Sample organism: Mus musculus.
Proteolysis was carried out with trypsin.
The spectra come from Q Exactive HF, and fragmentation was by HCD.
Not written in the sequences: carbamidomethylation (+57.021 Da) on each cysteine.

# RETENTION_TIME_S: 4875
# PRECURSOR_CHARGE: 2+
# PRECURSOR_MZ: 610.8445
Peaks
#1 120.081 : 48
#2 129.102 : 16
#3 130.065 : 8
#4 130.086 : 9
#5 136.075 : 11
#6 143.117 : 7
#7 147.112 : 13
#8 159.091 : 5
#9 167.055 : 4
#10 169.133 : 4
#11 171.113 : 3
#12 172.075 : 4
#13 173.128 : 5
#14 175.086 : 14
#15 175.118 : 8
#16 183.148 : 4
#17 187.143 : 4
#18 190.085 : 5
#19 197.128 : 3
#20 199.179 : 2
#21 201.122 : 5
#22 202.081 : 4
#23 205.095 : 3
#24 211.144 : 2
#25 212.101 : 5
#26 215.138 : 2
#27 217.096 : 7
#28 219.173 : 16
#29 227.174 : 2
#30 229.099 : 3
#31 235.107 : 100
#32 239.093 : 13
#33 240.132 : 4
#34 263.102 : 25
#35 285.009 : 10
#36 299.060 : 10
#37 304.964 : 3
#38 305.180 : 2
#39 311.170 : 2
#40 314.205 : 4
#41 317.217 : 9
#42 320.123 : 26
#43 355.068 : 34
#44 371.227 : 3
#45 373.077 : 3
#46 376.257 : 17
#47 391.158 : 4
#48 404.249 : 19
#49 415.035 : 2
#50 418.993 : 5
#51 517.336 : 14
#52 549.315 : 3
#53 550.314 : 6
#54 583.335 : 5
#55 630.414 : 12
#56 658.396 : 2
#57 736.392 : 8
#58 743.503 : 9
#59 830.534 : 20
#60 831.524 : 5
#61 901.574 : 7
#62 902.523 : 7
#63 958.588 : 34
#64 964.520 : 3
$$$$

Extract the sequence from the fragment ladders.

With a charge of 2+, the precursor at m/z 610.8445 amounts to 1219.674 Da as a neutral molecule.

Beginning at water plus a proton (19.018), read the y ions from the C-terminus:
y1 147.112: +128.094 = K
y3 317.217: +170.105 = tentatively A + V, or G + L/I, order unknown
y4 404.249: +87.032 = S
y5 517.336: +113.087 = L/I
y6 630.414: +113.078 = L/I
y7 743.503: +113.089 = L/I
y8 830.534: +87.031 = S
y9 901.574: +71.040 = A
y10 958.588: +57.014 = G
How far from the last y ion to MH+? 262.09 = tentatively D + F, or M + M, order unknown

Beginning at a proton (1.007), read the b ions from the N-terminus:
b2 263.102: +262.095 = tentatively D + F, or M + M, order unknown
b3 320.123: +57.021 = G
b4 391.158: +71.035 = A

Result: [gap 262.095]GASLLLS[gap 170.105]K, incomplete where a mass is shown. I and L are not distinguished.

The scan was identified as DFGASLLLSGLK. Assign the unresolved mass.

The gap of 262.095 is DF, calculated 262.095.
The gap of 170.105 is GL, calculated 170.106.
Whole peptide: calculated 1219.681 Da, measured 1219.674.

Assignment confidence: confident
Interpreted peaks: 120.081 imm F; 129.102 y1-H2O; 130.086 y1-NH3; 143.117 GL-CO internal; 147.112 y1; 171.113 GL internal; 173.128 SL-CO internal; 199.179 LL-CO internal; 201.122 SL internal; 205.095 FG internal; 227.174 LL internal; 235.107 a2; 263.102 b2; 314.205 SLL internal; 317.217 y3; 320.123 b3; 371.227 LLSG internal; 391.158 b4; 404.249 y4; 517.336 y5; 630.414 y6; 743.503 y7; 830.534 y8; 901.574 y9; 958.588 y10